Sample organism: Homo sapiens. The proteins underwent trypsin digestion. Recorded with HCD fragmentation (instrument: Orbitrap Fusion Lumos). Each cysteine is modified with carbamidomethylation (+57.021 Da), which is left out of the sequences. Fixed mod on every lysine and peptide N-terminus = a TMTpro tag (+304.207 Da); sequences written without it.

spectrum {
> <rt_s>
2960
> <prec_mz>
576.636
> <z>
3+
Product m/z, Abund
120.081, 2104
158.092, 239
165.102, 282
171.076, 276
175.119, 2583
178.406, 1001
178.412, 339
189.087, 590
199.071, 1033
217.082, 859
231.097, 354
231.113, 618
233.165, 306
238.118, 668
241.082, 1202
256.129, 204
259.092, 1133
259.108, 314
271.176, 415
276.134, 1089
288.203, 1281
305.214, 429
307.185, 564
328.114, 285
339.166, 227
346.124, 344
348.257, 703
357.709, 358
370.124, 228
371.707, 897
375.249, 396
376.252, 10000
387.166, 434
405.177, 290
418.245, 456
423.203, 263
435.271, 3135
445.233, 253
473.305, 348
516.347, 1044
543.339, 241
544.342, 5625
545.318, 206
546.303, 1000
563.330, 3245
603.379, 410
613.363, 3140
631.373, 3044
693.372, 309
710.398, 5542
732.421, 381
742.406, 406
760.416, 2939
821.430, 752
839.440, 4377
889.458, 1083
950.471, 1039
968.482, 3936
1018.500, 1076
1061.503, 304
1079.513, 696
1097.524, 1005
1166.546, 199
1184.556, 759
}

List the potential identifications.
APASEEEFQFLR (99%)

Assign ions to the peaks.
376.252 b1
544.342 b3
710.398 y5
839.440 y6
968.482 y7
563.330 y4
613.363 b4-H2O
435.271 y3
631.373 b4
760.416 b5
175.119 y1
120.081 imm(F)
288.203 y2
241.082 EE-H2O internal
259.092 EE internal
276.134 FQ internal
889.458 b6
1018.500 b7
516.347 a3
950.471 y7-H2O
199.071 SE-H2O internal
1097.524 y8
546.303 y4-NH3
217.082 SE internal
1184.556 y9
821.430 y6-H2O
348.257 a1
1079.513 y8-H2O
238.118 PAS-H2O internal
189.087 SE-CO internal
418.245 y3-NH3
387.166 EFQ-H2O internal
305.214 tag ion
271.176 y2-NH3
603.379 a4
742.406 b5-H2O
732.421 a5
231.097 EE-CO internal
473.305 b2
346.124 SEE internal
693.372 y5-NH3
405.177 EFQ internal
328.114 SEE-H2O internal
423.203 FQF internal
158.092 y1-NH3
545.318 y4-H2O
256.129 PAS internal
1166.546 y9-H2O

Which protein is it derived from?
Protein PML (PML, P29590), residues 45 to 56.